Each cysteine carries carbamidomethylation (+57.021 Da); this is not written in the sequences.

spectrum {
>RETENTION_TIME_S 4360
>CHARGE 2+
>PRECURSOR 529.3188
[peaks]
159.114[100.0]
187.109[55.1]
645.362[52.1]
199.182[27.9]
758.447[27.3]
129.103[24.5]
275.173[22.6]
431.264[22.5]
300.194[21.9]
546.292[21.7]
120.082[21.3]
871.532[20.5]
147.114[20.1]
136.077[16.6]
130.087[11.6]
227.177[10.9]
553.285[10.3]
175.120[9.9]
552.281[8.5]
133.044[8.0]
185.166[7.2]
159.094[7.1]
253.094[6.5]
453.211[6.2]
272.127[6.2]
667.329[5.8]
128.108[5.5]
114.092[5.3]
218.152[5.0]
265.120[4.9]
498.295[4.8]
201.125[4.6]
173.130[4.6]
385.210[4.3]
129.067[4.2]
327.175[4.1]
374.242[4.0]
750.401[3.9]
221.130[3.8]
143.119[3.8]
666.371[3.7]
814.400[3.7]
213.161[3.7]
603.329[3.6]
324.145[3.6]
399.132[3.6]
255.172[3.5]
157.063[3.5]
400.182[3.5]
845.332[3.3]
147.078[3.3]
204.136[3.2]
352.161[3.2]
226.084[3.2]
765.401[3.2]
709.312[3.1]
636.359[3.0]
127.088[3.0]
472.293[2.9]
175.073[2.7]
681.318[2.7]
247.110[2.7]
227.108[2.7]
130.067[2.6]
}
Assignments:
| m/z | ion |
|---|---|
| 147.11 | y1 +K |
| 218.15 | y2 +A |
| 275.17 | y3 +G |
| 374.24 | y4 +V |
| 431.26 | y5 +G |
| 546.29 | y6 +D |
| 645.36 | y7 +V |
| 758.45 | y8 +I |
| 871.53 | y9 +L |
| 187.11 | b2 +SV |
| 300.19 | b3 +L |
| 129.10 | y1-H2O |
| 130.09 | y1-NH3 |
| 201.13 | y2-NH3 |
| 159.11 | a2 |
| 129.07 | internal GA |
| 185.17 | internal VL-CO |
| 199.18 | internal LI-CO |
| 213.16 | internal VL |
| 227.18 | internal LI |
| 272.13 | internal VDG |
| 385.21 | internal IVDG |
Possible identities:
* SVLIVDGVGAK, 99%
Mods: none
Monoisotopic mass: 1056.6179 Da
Error: +4.9 ppm
Intensity explained: 69%
Backbone bonds with an ion: 9 of 10
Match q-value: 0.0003
Observed mass: 1056.623 Da
Residues the ladder does not order: S1-V2

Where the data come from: Derived from Bombyx mori. Sample details: material: whole animal; time: egg, freshly laid (white); stage: egg. Proteins were proteolysed with trypsin. Measured on Orbitrap Exploris 480 (HCD).